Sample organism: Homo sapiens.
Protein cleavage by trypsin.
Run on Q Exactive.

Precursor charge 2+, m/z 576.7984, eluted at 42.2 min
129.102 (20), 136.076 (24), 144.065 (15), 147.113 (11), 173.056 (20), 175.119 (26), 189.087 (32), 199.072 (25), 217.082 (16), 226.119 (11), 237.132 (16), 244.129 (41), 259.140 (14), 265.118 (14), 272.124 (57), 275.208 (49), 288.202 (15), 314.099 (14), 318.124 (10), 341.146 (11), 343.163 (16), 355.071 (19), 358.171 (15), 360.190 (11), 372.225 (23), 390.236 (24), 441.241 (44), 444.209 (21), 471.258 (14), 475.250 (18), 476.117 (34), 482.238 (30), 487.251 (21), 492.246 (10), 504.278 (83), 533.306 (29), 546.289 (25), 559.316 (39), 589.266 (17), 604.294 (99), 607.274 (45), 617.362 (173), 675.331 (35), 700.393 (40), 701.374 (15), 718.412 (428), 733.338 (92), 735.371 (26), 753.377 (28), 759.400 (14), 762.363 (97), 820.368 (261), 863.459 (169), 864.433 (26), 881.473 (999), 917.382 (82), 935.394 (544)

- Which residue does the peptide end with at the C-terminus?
  Lysine, i.e. K.

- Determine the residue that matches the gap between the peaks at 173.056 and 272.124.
  Delta = 99.068; match: valine (V) (residue mass 99.068).

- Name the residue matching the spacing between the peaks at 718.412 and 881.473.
  The gap is 163.061, which matches tyrosine (Y), residue mass 163.063.

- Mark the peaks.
  147.11	y1+ +K
275.21	y2+ +K
390.24	y3+ +D
504.28	y4+ +N
617.36	y5+ +L
718.41	y6+ +T
881.47	y7+ +Y
441.24	y7++
173.06	b2+ +DG
272.12	b3+ +V
129.10	y1-H2O+
372.23	y3-H2O+
487.25	y4-NH3+
700.39	y6-H2O+
863.46	y7-H2O+
244.13	a3+
265.12	YT internal
343.16	LND internal
358.17	NDK internal
444.21	TLND internal
471.26	LNDK internal
492.25	YTLN internal
136.08	immonium Y

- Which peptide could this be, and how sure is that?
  {"DGVYTLNDKK": "99%"}

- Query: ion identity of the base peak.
  The ion at m/z 881.473 is y7+, corresponding to the last 7 residues (YTLNDKK), charge 1+.

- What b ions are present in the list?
  b2 and b3.

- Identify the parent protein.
  Haptoglobin (HP, P00738), residues 63 to 72; number of other genes with the same peptide: 1.